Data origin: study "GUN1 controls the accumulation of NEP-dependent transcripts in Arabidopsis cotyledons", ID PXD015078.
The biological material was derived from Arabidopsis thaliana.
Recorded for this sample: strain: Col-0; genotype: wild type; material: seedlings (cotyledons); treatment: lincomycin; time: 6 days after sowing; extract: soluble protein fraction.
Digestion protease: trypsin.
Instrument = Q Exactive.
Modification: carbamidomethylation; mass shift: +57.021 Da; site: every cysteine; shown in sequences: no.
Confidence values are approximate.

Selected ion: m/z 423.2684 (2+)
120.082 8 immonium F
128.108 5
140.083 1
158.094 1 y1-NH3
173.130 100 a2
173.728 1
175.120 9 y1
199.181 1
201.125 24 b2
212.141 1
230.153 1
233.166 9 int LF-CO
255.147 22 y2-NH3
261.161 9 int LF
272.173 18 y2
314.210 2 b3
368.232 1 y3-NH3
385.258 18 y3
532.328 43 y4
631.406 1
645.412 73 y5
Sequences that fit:
#1 SILFIPR (0.98)
Neutral mass: 844.522 Da; Residues the ladder does not order: S1-I2